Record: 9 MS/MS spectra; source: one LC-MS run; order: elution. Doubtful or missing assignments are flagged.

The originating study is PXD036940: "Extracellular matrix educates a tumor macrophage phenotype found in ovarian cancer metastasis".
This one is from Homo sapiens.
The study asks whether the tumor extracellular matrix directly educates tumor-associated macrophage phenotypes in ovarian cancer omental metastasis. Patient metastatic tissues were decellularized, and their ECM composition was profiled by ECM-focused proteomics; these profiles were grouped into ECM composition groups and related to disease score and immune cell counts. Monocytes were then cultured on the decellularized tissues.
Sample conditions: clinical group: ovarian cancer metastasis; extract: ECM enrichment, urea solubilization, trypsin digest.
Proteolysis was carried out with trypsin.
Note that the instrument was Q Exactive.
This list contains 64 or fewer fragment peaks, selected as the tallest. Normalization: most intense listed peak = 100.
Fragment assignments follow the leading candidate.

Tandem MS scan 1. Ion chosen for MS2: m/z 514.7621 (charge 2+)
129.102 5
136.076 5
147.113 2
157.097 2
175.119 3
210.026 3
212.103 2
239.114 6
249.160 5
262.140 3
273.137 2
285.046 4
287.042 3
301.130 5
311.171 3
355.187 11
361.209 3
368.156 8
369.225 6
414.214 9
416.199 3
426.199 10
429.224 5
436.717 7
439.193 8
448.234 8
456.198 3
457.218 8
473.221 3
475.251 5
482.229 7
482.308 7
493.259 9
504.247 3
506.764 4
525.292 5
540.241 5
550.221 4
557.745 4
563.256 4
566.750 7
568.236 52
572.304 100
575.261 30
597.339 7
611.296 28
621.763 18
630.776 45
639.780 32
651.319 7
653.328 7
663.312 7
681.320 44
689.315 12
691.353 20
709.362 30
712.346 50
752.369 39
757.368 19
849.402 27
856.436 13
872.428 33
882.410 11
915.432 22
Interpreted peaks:
  147.113 y1
  262.140 y2
  361.209 y3
  475.251 y4
  572.304 y5
  709.362 y6
  355.187 y6(2+)
  872.428 y7
  436.717 y7(2+)
  157.097 b1
  457.218 b3
  882.410 b7
  691.353 y6-H2O
  129.102 a1
  429.224 a3
  311.171 internal PNV
  426.199 internal PNVD
  448.234 internal HPNV
  136.076 imm(Y)
ID: (carb)-IYHPNVDK - 85%
Mods: carbamylation on the N-terminus
Matched intensity: 31%
Precursor neutral mass: 1027.510 Da

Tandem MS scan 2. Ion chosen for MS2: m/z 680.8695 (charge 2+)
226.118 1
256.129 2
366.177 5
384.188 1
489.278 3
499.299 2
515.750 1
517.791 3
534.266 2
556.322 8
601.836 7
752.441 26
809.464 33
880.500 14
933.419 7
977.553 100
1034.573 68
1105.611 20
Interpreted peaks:
  499.299 y5
  556.322 y6
  752.441 y8
  809.464 y9
  880.500 y10
  977.553 y11
  489.278 y11(2+)
  1034.573 y12
  517.791 y12(2+)
  1105.611 y13
  601.836 y14(2+)
  256.129 b3
  384.188 b5
  366.177 b5-H2O
  534.266 b7-H2O
  226.118 internal GPA
ID: TGPAGPAGPVGPVGAR - 99%
Mods: none
Matched intensity: 97%
Protein: Collagen alpha-1(I) chain (COL1A1, P02452)
Residues: 1069-1084
Precursor neutral mass: 1359.724 Da

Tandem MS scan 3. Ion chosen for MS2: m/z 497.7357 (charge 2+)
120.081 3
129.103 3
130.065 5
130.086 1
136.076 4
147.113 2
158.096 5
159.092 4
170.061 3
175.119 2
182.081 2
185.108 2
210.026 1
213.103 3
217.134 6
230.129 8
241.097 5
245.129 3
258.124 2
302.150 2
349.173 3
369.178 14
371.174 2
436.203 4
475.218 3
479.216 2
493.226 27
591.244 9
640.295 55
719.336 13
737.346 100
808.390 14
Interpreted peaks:
  147.113 y1
  349.173 y3
  436.203 y4
  493.226 y5
  640.295 y6
  737.346 y7
  369.178 y7(2+)
  808.390 y8
  258.124 b2
  129.103 y1-H2O
  130.086 y1-NH3
  475.218 y5-H2O
  719.336 y7-H2O
  230.129 a2
  217.134 internal PF-CO
  245.129 internal PF
  302.150 internal PFG
  591.244 internal PFGSSD
  120.081 imm(F)
  159.092 imm(W)
ID: WAPFGSSDK - 99%
Mods: none
Matched intensity: 88%
Protein: Collagen alpha-1(XII) chain (COL12A1, Q99715)
Residues: 1689-1697
Precursor neutral mass: 993.457 Da

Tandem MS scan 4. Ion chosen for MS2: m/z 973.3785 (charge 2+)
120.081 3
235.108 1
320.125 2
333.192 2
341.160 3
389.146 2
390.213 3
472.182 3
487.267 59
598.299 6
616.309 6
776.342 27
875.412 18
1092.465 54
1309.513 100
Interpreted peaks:
  333.192 y2
  390.213 y3
  487.267 y4
  616.309 y5
  776.342 y6
  875.412 y7
  1092.465 y9
  1309.513 y11
  320.125 b3
  598.299 y5-H2O
  389.146 b4-H2O
  235.108 internal FS
  341.160 internal PGW
  120.081 imm(F)
ID: GN(deam)FSTEGC(cam)GC(cam)VC(cam)EPGWK - 90%
Mods: deamidation on N2, carbamidomethylation on C8, carbamidomethylation on C10 and carbamidomethylation on C12
Matched intensity: 99%
Protein: Tenascin (TNC, P24821)
Residues: 165-181
Precursor neutral mass: 1944.742 Da

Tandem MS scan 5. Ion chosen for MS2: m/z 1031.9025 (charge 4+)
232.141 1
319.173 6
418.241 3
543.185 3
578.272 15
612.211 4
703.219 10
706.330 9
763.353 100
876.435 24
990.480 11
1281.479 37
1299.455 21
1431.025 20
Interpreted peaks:
  232.141 y2
  319.173 y3
  418.241 y4
  578.272 y5
  706.330 y6
  763.353 y7
  876.435 y8
  990.480 y9
  543.185 b5
  703.219 b6
  1299.455 b11
  1281.479 b22(2+)
  1431.025 b25(2+)
ID: C(pyrocam)VDGQC(cam)IC(cam)HEGFTGLDC(cam)GQHSC(cam)PSDC(cam)NNLGQC(cam)VSGR - 35%
Precursor neutral mass: 4123.581 Da

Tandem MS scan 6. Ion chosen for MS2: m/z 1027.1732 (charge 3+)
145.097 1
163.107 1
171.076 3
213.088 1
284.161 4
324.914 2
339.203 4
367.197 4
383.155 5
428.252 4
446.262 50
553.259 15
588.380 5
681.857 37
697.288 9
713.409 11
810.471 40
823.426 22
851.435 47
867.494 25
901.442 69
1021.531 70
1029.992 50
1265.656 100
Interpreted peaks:
  810.471 y8
  867.494 y9
  1265.656 y13
  681.857 y14(2+)
  901.442 y19(2+)
  1029.992 y22(2+)
  284.161 b3
  1021.531 b11
  171.076 internal P(ox)G
  213.088 internal PD
  367.197 internal P(ox)GPV
  383.155 internal P(ox)GPD
  553.259 internal P(ox)GPVGE
ID: GIP(ox)GPVGEQGLP(ox)GSP(ox)GPDGPP(ox)GPMGPP(ox)GLP(ox)GLK - 30%
Precursor neutral mass: 3078.498 Da

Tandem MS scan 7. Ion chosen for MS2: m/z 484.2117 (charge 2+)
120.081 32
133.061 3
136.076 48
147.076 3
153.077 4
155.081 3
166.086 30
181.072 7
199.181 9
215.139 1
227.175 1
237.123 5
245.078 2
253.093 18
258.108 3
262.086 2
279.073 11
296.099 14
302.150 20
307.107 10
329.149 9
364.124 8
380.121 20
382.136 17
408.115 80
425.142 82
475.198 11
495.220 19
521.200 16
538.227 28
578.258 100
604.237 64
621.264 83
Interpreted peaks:
  166.086 y1
  329.149 y2
  181.072 b1
  296.099 b2
  425.142 b3
  538.227 b4
  621.264 b5-H2O
  153.077 a1
  215.139 internal LT
  245.078 internal DE
  120.081 imm(F)
  136.076 imm(Y)
ID: (carb)-HDELTYF - 90%
Mods: carbamylation on the N-terminus
Matched intensity: 45%
Protein: Cystatin-B (CSTB, P04080)
Residues: 92-98
Precursor neutral mass: 966.409 Da

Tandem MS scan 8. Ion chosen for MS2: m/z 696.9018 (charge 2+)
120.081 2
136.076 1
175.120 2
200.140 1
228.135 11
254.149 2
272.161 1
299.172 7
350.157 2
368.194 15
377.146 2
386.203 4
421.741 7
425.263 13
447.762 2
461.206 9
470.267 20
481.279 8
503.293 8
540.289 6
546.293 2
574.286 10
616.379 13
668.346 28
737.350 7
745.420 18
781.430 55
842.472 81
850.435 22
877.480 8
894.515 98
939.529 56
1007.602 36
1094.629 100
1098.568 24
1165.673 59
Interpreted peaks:
  175.120 y1
  425.263 y3
  540.289 y4
  668.346 y5
  781.430 y6
  894.515 y7
  447.762 y7(2+)
  1007.602 y8
  1094.629 y9
  1165.673 y10
  228.135 b2
  299.172 b3
  386.203 b4
  877.480 y7-NH3
  368.194 b4-H2O
  481.279 b5-H2O
  200.140 a2
  254.149 internal LAS-H2O
  272.161 internal LAS
ID: (carb)-ALASILLQDHIR - 75%
Precursor neutral mass: 1391.789 Da

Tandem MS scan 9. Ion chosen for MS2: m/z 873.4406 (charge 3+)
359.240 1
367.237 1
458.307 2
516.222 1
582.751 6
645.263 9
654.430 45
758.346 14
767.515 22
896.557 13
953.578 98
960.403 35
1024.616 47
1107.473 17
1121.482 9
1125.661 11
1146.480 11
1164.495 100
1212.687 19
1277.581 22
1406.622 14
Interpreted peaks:
  359.240 y3
  458.307 y4
  654.430 y6
  767.515 y7
  896.557 y8
  953.578 y9
  1024.616 y10
  1125.661 y11
  1212.687 y12
  516.222 b4
  645.263 b5
  758.346 b6
  960.403 b8
  1107.473 b9
  1164.495 b10
  582.751 b10(2+)
  1277.581 b11
  1406.622 b12
  1146.480 b10-H2O
  367.237 internal PVVA
ID: (carb)-TFSHELSDFGLESTAGEIPVVAIR - 85%
Mods: carbamylation on the N-terminus
Matched intensity: 98%
Protein: Protein disulfide-isomerase A3 (PDIA3, P30101)
Residues: 306-329
Precursor neutral mass: 2617.300 Da